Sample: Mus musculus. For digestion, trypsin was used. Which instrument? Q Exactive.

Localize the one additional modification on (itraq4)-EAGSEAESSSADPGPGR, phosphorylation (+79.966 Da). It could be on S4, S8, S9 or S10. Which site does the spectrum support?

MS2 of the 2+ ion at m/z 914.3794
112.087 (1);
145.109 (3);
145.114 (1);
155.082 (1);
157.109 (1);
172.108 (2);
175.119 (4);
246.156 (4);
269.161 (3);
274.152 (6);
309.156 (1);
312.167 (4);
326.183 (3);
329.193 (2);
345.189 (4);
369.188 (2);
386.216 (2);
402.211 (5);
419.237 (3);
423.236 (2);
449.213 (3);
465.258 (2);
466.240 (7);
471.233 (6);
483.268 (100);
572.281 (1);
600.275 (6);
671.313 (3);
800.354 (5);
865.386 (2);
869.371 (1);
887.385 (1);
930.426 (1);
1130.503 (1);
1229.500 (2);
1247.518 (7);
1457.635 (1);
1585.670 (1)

Judged by y10 at 930.426 and y12 at 1130.503, the fit is to S4 and not to S8. y10 at 930.426 and y12 at 1130.503 can be explained by S4 but not by S9. Compatible with y10 at 930.426 and y12 at 1130.503: S4. Not compatible: S10. Assigned site S4: (itraq4)-EAGS(ph)EAESSSADPGPGR.

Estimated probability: 99%
Assignments: 175.119 y1, 329.193 y3, 386.216 y4, 483.268 y5, 930.426 y10, 1130.503 y12, 274.152 b1, 345.189 b2, 402.211 b3, 157.109 y1-H2O, 312.167 y3-NH3, 369.188 y4-NH3, 466.240 y5-NH3, 471.233 b4-H3PO4, 600.275 b5-H3PO4, 671.313 b6-H3PO4, 800.354 b7-H3PO4, 887.385 b8-H3PO4, 1247.518 b12-H3PO4, 246.156 a1, 865.386 parent-H3PO4^2+, 155.082 internal-PG, 309.156 internal-PGPG, 112.087 imm(R-NH3), 145.109 whole tag